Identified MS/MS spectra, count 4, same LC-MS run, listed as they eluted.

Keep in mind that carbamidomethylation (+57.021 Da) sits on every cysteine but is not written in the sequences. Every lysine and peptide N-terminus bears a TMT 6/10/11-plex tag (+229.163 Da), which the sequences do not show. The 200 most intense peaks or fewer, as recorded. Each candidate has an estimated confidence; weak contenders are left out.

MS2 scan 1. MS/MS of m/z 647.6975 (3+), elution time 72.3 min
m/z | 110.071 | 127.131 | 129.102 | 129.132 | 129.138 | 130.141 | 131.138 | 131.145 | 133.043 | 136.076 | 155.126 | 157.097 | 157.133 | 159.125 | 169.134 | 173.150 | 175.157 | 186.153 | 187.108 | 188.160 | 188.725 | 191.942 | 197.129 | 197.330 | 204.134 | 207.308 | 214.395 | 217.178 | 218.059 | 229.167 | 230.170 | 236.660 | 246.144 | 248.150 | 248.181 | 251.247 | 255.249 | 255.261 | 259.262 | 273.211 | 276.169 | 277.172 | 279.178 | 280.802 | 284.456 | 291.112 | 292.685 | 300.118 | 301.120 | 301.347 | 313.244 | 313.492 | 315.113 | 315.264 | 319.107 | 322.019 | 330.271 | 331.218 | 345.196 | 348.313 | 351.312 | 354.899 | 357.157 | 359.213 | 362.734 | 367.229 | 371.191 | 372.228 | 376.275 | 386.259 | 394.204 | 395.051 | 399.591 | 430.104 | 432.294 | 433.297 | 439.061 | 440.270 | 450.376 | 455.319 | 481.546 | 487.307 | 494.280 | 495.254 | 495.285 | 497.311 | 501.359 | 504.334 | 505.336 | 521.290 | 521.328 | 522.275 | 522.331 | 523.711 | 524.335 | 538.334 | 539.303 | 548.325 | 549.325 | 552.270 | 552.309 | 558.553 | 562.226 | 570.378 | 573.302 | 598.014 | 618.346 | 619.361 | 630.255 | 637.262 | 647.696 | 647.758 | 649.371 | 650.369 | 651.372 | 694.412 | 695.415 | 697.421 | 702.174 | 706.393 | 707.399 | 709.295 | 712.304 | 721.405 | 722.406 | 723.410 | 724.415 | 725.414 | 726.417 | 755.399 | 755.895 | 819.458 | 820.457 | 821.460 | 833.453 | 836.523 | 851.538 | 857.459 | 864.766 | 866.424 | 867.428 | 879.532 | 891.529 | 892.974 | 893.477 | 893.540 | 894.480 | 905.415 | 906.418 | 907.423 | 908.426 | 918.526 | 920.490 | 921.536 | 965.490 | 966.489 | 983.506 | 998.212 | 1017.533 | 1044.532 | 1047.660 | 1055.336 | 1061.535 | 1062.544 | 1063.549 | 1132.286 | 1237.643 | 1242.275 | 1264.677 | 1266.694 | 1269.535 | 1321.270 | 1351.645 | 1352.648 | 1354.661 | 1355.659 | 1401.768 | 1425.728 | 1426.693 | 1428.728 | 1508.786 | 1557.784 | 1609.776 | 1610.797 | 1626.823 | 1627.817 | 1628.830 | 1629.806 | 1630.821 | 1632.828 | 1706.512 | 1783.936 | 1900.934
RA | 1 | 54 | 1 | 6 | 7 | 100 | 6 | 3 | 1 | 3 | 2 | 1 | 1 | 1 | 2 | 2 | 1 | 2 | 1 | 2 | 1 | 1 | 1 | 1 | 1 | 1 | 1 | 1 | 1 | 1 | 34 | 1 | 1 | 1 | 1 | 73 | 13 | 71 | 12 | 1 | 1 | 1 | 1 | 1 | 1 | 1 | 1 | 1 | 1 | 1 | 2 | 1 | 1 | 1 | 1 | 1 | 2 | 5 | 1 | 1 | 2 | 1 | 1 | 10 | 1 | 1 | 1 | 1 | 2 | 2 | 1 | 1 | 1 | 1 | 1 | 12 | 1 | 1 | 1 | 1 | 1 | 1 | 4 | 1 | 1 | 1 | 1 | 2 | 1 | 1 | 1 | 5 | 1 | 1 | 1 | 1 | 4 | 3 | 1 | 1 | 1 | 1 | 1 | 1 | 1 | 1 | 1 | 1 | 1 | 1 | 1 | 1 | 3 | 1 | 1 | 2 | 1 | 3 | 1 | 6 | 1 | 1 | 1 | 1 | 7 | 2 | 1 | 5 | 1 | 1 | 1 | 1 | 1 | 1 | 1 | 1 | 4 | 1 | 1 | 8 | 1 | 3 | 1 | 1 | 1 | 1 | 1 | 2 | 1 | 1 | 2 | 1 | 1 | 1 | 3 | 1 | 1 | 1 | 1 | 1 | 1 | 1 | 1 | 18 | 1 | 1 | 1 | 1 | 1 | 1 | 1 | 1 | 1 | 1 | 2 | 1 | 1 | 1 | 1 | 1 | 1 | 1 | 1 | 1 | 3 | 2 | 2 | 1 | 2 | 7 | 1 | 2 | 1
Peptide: EYKPVCGTDGK (99%)
Matched peaks: 130.14 is reporter | 127.13 is reporter | 230.17 is tag ion | 1062.54 is y8 | 433.30 is y2 | 359.21 is b1 | 866.42 is y6 | 129.14 is reporter | 131.14 is reporter | 129.13 is reporter | 706.39 is y5 | 522.28 is b2 | 331.22 is a1 | 494.28 is a2 | 851.54 is a3 | 879.53 is b3 | 649.37 is y4 | 548.33 is y3 | 136.08 is immonium Y | 965.49 is y7 | 131.15 is reporter | 376.28 is y1 | 133.04 is immonium C(cam) | 1508.79 is b9 | 440.27 is b3^2 | 630.26 is internal PVCGTD | 1044.53 is y8-18 | 357.16 is internal PVC | 650.37 is y4 iso1 | 319.11 is internal CGT | 707.40 is y5 iso1 | 647.70 is prec^3 | 1063.55 is y8 iso1 | 538.33 is b5^2 | 618.35 is b6^2 | 651.37 is y4 iso2 | 966.49 is y7 iso1 | 549.33 is y3 iso1 | 867.43 is y6 iso1 | 495.29 is a2 iso1

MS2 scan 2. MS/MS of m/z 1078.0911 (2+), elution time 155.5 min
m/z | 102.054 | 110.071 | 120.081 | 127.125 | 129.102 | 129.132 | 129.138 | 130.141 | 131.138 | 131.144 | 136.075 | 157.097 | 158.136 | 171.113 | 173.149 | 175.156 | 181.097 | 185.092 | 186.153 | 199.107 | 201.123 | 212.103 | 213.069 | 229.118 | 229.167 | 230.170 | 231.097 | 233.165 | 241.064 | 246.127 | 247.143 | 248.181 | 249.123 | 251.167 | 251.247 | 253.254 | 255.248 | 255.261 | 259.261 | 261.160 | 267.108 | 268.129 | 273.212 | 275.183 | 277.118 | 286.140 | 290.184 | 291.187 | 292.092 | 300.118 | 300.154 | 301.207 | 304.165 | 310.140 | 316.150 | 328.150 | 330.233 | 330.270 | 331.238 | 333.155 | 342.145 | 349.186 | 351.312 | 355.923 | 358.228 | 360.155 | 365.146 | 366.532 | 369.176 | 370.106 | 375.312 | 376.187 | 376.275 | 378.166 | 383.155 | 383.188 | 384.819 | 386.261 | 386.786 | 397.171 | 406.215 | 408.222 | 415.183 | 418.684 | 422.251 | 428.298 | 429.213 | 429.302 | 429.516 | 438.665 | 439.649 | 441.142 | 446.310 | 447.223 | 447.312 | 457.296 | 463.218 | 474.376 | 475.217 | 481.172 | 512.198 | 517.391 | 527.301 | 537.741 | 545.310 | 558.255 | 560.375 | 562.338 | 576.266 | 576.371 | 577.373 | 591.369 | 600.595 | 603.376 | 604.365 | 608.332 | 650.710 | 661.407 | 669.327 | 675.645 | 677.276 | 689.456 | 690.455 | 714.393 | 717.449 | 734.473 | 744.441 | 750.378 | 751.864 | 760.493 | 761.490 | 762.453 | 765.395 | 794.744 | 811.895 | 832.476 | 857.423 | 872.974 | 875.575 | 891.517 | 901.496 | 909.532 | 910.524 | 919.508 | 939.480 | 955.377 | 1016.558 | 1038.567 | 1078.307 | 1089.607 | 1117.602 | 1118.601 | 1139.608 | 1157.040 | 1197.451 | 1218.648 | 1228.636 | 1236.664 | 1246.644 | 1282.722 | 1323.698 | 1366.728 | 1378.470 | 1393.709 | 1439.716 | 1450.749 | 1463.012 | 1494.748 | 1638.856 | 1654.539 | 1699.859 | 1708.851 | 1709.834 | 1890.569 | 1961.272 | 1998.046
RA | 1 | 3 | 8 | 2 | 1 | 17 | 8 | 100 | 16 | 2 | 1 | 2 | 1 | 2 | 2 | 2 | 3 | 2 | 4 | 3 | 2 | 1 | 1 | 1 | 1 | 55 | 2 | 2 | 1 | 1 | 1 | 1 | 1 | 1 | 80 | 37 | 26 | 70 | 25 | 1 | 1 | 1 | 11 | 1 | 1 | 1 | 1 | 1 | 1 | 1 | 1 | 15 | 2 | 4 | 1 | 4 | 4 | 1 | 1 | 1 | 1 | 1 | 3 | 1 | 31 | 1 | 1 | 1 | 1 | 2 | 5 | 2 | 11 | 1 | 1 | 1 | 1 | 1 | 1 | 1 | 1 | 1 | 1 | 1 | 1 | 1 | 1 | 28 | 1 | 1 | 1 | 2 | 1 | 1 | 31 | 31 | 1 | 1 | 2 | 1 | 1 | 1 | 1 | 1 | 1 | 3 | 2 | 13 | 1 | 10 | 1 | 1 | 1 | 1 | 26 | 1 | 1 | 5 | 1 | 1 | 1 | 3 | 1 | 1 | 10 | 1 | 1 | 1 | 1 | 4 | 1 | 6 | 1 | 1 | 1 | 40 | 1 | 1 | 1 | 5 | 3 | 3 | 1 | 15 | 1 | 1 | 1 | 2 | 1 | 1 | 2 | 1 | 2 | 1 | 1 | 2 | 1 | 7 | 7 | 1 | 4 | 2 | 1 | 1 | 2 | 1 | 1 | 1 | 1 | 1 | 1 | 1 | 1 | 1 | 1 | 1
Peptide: AGVFLDSPTEFTVDAK (99%)
Matched peaks: 130.14 is reporter | 230.17 is tag ion | 832.48 is b6 | 447.31 is y2 | 358.23 is b2 | 457.30 is b3 | 429.30 is a3 | 604.37 is b4 | 129.13 is reporter | 131.14 is reporter | 301.21 is b1 | 919.51 is b7 | 562.34 is y3 | 273.21 is a1 | 376.28 is y1 | 717.45 is b5 | 576.37 is a4 | 129.14 is reporter | 120.08 is immonium F | 1246.64 is b10 | 1236.66 is y9 | 762.45 is y5 | 661.41 is y4 | 891.52 is y6-18 | 328.15 is internal PTE | 1323.70 is y10 | 330.23 is a2 | 310.14 is internal PTE-18 | 689.46 is a5 | 901.50 is b7-18 | 909.53 is y6 | 199.11 is internal PT | 181.10 is internal PT-18 | 131.14 is reporter | 201.12 is internal TV | 1038.57 is y7 | 376.19 is internal FLD | 304.17 is internal GVF | 127.13 is reporter | 1139.61 is y8 | 233.17 is internal FL-28 | 1218.65 is y9-18 | 185.09 is internal SP | 157.10 is internal GV | 171.11 is internal PT-28 | 1117.60 is b9 | 231.10 is internal TE | 475.22 is internal PTEF | 1393.71 is b11 | 316.15 is internal LDS | 1708.85 is b14 | 261.16 is internal FL | 129.10 is internal GV-28 | 576.27 is internal PTEFT | 463.22 is internal FLDS | 249.12 is internal FT | 300.12 is internal DSP | 229.12 is internal LD | 286.14 is internal SPT | 415.18 is internal SPTE | 1228.64 is b10-18 | 1089.61 is a9 | 744.44 is y5-18 | 102.05 is immonium E | 1016.56 is b8 | 277.12 is internal EF | 247.14 is internal VF | 268.13 is internal SPT-18 | 545.31 is y3-17 | 378.17 is internal TEF | 360.16 is internal TEF-18 | 690.46 is a5 iso1 | 1118.60 is b9 iso1 | 331.24 is a2 iso1 | 577.37 is a4 iso1

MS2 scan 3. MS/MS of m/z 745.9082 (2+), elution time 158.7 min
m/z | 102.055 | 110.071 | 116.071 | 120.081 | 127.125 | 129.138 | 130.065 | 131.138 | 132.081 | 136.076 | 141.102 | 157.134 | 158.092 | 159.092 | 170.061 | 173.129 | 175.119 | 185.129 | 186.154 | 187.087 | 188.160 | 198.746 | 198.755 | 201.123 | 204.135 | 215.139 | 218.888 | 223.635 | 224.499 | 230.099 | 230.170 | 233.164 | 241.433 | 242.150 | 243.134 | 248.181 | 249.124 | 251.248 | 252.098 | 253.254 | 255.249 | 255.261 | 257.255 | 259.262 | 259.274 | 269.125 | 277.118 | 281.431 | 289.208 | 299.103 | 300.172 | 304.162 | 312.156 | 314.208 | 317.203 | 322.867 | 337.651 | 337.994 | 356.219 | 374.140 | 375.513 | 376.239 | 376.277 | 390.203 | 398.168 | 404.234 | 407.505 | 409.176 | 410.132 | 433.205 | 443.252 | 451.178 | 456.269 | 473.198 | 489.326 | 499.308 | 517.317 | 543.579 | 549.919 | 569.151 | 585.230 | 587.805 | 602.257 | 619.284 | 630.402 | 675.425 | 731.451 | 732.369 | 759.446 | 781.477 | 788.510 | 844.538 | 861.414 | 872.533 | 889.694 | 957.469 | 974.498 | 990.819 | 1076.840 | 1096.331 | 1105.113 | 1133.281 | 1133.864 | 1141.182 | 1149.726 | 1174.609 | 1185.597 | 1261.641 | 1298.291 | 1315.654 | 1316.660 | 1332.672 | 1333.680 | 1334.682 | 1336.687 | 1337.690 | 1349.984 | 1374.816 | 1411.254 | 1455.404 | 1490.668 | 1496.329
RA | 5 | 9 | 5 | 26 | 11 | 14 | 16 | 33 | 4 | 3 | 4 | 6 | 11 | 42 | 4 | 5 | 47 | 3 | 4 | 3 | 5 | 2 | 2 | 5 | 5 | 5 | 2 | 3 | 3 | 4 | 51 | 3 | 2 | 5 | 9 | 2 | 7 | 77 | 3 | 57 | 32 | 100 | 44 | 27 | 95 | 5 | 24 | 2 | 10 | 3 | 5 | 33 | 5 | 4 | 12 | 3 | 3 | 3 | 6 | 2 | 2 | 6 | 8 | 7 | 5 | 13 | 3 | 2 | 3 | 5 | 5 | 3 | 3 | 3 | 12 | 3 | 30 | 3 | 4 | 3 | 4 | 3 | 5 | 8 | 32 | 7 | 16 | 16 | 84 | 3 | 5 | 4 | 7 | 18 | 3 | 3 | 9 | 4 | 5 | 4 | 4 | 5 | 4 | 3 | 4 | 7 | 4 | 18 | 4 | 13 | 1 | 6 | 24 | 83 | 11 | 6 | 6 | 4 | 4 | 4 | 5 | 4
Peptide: SSLLELWEER (99%)
Matched peaks: 759.45 is b5 | 230.17 is tag ion | 175.12 is y1 | 159.09 is immonium W | 304.16 is y2 | 131.14 is reporter | 630.40 is b4 | 517.32 is b3 | 872.53 is b6 | 731.45 is a5 | 732.37 is y5 | 129.14 is reporter | 404.23 is b2 | 317.20 is b1 | 489.33 is a3 | 158.09 is y1-17 | 127.13 is reporter | 289.21 is a1 | 974.50 is y7 | 619.28 is y4 | 861.41 is y6 | 1174.61 is y9 | 356.22 is internal LLE | 376.24 is a2 | 433.21 is y3 | 443.25 is internal SLLE | 102.06 is immonium E | 602.26 is y4-17 | 844.54 is a6 | 314.21 is internal SLL | 957.47 is y7-17 | 499.31 is b3-18 | 587.81 is y9^2

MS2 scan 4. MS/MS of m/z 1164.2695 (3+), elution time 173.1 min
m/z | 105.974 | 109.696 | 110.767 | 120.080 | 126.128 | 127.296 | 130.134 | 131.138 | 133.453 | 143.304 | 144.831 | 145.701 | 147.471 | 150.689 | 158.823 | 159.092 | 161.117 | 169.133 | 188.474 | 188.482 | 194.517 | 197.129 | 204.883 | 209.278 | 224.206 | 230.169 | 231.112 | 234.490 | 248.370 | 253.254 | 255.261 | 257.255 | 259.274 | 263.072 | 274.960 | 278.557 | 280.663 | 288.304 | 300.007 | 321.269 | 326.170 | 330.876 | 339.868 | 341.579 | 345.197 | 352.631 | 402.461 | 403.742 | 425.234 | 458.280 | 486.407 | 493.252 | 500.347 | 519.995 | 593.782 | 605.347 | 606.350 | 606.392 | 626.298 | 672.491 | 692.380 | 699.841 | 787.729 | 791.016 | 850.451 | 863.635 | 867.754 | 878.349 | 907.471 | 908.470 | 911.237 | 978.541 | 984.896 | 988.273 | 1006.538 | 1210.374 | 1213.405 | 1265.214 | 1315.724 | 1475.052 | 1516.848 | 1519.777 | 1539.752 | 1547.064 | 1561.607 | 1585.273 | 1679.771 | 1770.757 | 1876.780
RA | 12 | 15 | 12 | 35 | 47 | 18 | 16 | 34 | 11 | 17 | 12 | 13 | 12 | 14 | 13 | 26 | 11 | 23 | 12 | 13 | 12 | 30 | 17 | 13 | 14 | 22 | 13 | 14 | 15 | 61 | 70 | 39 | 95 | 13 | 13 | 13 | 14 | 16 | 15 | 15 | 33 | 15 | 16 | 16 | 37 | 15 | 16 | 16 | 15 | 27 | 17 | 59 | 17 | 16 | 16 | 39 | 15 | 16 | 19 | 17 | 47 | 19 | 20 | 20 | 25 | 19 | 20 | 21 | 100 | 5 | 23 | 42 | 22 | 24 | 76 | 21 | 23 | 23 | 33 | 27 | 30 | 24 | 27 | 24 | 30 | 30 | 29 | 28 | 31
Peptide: DIFSASGVPVEWEDVDVTPVKGPDGNFR (90%)
Matched peaks: 907.47 is b7 | 1006.54 is b8 | 493.25 is y4 | 692.38 is b4 | 126.13 is reporter | 978.54 is a8 | 605.35 is b3 | 345.20 is b1 | 120.08 is immonium F | 131.14 is reporter | 1315.72 is y10 | 326.17 is internal PVE | 458.28 is b2 | 159.09 is immonium W | 850.45 is b6 | 1519.78 is b25-17^2 | 230.17 is tag ion | 130.13 is reporter | 606.35 is b3 iso1 | 908.47 is b7 iso1

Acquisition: Source organism: Mytilus galloprovincialis. Hemolymph pools centrifuged into hemocytes and serum; urea/thiourea/CHAPS lysis, acetone precipitation, TCEP/IAA, trypsin digestion; TMT-10plex labelling (5 control, 5 infected), high-pH reversed-phase fractionation into 8 fractions; nanoLC-MS/MS on LTQ-Orbitrap Elite. Sample conditions: run type: fraction series; material: hemocytes; tmt mix: 5 control and 5 Vibrio splendidus infected pools; fraction: high pH fraction 5. Digestion: trypsin. Acquired on LTQ Orbitrap Elite.